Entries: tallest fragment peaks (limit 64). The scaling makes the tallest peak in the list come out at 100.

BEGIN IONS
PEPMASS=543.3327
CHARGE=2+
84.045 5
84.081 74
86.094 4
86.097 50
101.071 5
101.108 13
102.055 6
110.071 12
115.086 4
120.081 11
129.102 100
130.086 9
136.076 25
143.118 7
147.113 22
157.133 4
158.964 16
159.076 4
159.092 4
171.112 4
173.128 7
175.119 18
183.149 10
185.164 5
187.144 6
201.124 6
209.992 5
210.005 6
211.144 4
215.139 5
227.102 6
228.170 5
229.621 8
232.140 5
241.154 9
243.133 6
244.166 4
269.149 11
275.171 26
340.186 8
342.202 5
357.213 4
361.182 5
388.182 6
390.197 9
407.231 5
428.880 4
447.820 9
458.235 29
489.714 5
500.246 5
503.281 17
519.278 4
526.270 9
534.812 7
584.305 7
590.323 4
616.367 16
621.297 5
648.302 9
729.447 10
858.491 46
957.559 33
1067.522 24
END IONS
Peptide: KVEIILDGAK
Match confidence: almost certain, 99%
Modifications: none | Elemental formula: C49H88N12O15 | Theoretical neutral mass: 1084.6492 Da | Mass error: +1.5 ppm | Cleavages seen: 8 of 9 | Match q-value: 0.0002 | Residues the ladder does not order: G8-A9
Assigned peaks:
mz,ion
84.045,imm. E-H2O
84.081,imm. K-NH3
86.097,imm. L/I
101.108,a1
102.055,imm. E
129.102,y1-H2O
130.086,y1-NH3
147.113,y1
201.124,y2-NH3
211.144,b2-NH3
228.170,b2
275.171,y3
340.186,b3-NH3
342.202,internal VEI
357.213,b3
390.197,y4
503.281,y5
616.367,y6
729.447,y7
858.491,y8
957.559,y9

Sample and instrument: Organism: Nitrososphaera viennensis EN76. Digestion enzyme: trypsin. MS instrument: Q Exactive HF. Fragment m/z values are singly charged equivalents where a charge could be assigned, and as recorded otherwise.